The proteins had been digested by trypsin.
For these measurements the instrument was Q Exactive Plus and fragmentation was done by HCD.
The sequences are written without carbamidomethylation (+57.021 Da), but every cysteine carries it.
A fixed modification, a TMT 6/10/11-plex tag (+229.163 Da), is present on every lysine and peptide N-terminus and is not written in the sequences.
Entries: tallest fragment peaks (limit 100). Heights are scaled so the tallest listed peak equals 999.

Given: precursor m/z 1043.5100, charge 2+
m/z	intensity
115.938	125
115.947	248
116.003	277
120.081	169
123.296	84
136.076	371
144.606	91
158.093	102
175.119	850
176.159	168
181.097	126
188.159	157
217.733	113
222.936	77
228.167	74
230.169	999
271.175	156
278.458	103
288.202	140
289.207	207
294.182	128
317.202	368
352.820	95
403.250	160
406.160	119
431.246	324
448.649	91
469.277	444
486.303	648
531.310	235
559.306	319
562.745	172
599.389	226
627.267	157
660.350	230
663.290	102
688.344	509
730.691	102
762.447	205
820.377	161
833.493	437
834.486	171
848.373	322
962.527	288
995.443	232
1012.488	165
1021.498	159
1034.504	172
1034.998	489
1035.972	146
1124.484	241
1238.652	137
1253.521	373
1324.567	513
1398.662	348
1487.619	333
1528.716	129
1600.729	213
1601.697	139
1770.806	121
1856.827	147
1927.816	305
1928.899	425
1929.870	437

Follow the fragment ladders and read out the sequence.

Precursor record: m/z 1043.5100 | charge 2+ | neutral mass 2085.005 Da.

y ladder from the C-terminus, baseline water + proton = 19.018:
y1 175.119: +156.101 = R
y2 288.202: +113.083 = L/I
y4 486.303: +198.101 = a gap that may be P + T (this step gives no order)
y5 599.389: +113.086 = L/I
y6 762.447: +163.058 = Y
y7 833.493: +71.046 = A
y8 962.527: +129.034 = E
y10 1238.652: +276.125 = a gap that may be E + F (this step gives no order)
Delta (MH+ - last y): 847.36 = an unresolved gap

The b series is read from the N-terminus and starts from a proton (1.007):
b1 317.202: +316.195 = S with the terminal +229.16
b2 431.246: +114.044 = N
b3 559.306: +128.060 = Q
b4 688.344: +129.038 = E
b5 848.373: +160.029 = C(+57.02)
b6 995.443: +147.070 = F
b7 1124.484: +129.041 = E
b8 1253.521: +129.037 = E
b9 1324.567: +71.046 = A
b10 1487.619: +163.052 = Y

Combined: SNQECFEEAYL[gap 198.101]LR. These steps give only the mass of each gap. Read L as L or I.

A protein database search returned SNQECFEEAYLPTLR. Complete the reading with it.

The gap of 198.101 is PT, calculated 198.100.
Peptide mass: 2085.004 Da (calculated).

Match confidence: 99%
Fragment ions: 175.119 -> y1, 288.202 -> y2, 486.303 -> y4, 599.389 -> y5, 762.447 -> y6, 833.493 -> y7, 962.527 -> y8, 1238.652 -> y10, 1398.662 -> y11, 317.202 -> b1, 431.246 -> b2, 559.306 -> b3, 688.344 -> b4, 848.373 -> b5, 995.443 -> b6, 1124.484 -> b7, 1253.521 -> b8, 1324.567 -> b9, 1487.619 -> b10, 1600.729 -> b11, 158.093 -> y1-NH3, 271.175 -> y2-NH3, 469.277 -> y4-NH3, 289.207 -> a1, 403.250 -> a2, 531.310 -> a3, 660.350 -> a4, 820.377 -> a5, 1034.504 -> precursor-H2O 2+, 1034.998 -> precursor-NH3 2+, 406.160 -> internal FEE, 120.081 -> imm(F), 136.076 -> imm(Y), 230.169 -> cleaved tag